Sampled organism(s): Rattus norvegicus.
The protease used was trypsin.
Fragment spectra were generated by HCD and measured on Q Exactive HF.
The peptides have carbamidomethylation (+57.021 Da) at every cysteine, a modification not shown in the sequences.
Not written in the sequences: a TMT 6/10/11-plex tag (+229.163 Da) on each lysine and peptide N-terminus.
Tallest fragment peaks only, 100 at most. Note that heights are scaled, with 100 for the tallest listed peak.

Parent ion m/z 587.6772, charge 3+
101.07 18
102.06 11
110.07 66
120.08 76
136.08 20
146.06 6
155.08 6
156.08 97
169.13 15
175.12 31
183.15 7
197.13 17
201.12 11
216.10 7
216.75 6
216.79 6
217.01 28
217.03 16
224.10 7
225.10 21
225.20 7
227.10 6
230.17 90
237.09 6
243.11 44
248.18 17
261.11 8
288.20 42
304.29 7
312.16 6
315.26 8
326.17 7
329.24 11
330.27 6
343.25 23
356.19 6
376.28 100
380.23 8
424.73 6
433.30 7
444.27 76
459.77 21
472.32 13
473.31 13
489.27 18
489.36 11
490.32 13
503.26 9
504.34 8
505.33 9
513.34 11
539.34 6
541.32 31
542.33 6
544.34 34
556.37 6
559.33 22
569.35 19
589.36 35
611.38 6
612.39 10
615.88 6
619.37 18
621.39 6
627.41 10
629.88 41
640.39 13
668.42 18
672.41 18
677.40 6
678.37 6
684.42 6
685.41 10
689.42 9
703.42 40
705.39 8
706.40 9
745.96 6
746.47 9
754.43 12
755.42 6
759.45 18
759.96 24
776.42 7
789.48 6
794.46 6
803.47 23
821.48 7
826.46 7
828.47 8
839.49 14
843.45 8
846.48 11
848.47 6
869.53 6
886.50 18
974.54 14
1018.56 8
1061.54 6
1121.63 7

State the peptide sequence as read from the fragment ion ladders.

The precursor's neutral mass is 1760.010 Da, given m/z 587.6772 and charge 3+.

For the y series, read from the C-terminus and start from water plus a proton (19.018):
y1 156.08: +137.06 = H
y2 243.11: +87.03 = S
y3 356.19: +113.08 = L/I
y4 503.26: +147.07 = F
y ion 1121.63: +618.37 = an unresolved gap
From the last y ion to the whole peptide (MH+): 639.39 = an unresolved gap

b-ion series, N-terminus onward, starting at 1.007 (a proton):
b1 329.24: +328.23 = V with the terminal +229.16
b2 444.27: +115.03 = D
b3 541.32: +97.05 = P
b4 640.39: +99.07 = V
b5 754.43: +114.04 = N

Given the precursor mass, the b ion at 754.43 and the y ion at 503.26 break bonds that are 504.33 apart: maybe F + K(+229.16); order not shown

Together the steps give VDPVN<gap 504.33>FLSH, with each open stretch written as its mass. Each L may be isoleucine.

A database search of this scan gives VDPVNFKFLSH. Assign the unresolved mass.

504.33 = FK[+229.1629] (calculated 504.326)
The peptide's calculated mass is 1760.003 Da.

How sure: 99%
Annotated peaks:
y1	156.08
intact tag	230.17
b2	444.27
immonium F	120.08
immonium H	110.07
y2	243.11
b7^2	629.88
b8^2	703.42
b3	541.32
b9^2	759.96
b10^2	803.47
y2-H2O	225.10
NFK internal	619.37
b4	640.39
b5	754.43
b1	329.24
a4	612.39
y4	503.26
y7	1121.63
y3	356.19
DPV internal	312.16
b10-H2O^2	794.46